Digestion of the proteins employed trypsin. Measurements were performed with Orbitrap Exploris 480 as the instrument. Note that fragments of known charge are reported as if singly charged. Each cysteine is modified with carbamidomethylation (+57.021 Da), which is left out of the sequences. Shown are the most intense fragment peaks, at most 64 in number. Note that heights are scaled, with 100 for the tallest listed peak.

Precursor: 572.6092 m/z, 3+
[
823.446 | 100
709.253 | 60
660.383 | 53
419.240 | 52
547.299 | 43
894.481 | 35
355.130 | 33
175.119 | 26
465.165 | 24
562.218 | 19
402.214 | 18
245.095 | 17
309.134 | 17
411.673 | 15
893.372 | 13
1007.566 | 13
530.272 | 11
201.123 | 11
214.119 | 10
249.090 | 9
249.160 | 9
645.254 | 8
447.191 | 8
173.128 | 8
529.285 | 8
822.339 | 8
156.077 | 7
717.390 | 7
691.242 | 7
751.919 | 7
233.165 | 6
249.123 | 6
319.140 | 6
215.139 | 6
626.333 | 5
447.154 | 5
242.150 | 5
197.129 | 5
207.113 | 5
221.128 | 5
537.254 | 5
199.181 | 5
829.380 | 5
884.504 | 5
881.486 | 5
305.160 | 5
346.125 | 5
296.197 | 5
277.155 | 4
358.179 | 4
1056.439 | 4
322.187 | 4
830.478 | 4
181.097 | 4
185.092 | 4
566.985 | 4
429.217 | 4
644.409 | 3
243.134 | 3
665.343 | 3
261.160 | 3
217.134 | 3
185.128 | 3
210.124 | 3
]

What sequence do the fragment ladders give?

At charge 3+, a precursor m/z of 572.6092 gives a neutral mass of 1714.806 Da.

Starting from water plus a proton (19.018), the y series reads from the C-terminus:
y1 175.119: +156.101 = R
y2 322.187: +147.068 = F
y3 419.240: +97.053 = P
y4 547.299: +128.059 = Q
y5 660.383: +113.084 = L/I
y6 823.446: +163.063 = Y
y7 894.481: +71.035 = A
y8 1007.566: +113.085 = L/I
Gap between the last y ion and the whole peptide (MH+): 708.25 = an unread stretch

b ions in order from the N-terminus, measured from a proton (1.007):
b2 249.090: +248.083 = tentatively M(+15.99) + T, order unknown
b4 465.165: +216.075 = tentatively D + T, or E + S, order unknown
b5 562.218: +97.053 = P
b6 709.253: +147.035 = M(+15.99)
b7 822.339: +113.086 = L/I
b8 893.372: +71.033 = A
b9 1056.439: +163.067 = Y

Reading, N- to C-terminus: [248.083][216.075]PM(+15.99)LAYLQPFR (unresolved stretches are given as masses). Leu and Ile weigh the same, so both are written L.

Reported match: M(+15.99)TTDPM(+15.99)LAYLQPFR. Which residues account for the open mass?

The gap of 248.083 is M(+15.99)T, calculated 248.083.
The gap of 216.075 is TD, calculated 216.075.
Whole peptide: calculated 1714.806 Da, measured 1714.806.

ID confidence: confident, 99%
Explained peaks: y1 at 175.119; b2-64 at 185.092; internal-LA at 185.128; y3^2 at 210.124; internal-LQ at 242.150; internal-PM(+15.99) at 245.095; b2 at 249.090; internal-YL-28 at 249.160; internal-YL at 277.155; y2-17 at 305.160; y2 at 322.187; internal-PM(+15.99)L at 358.179; y3-17 at 402.214; y3 at 419.240; internal-PM(+15.99)LA at 429.217; b4-18 at 447.154; b4 at 465.165; y4-18 at 529.285; y4-17 at 530.272; y4 at 547.299; b5 at 562.218; y10^2 at 626.333; b6-64 at 645.254; y5 at 660.383; b6-18 at 691.242; b6 at 709.253; b7 at 822.339; y6 at 823.446; b8-64 at 829.380; b8 at 893.372; y7 at 894.481; y8 at 1007.566; b9 at 1056.439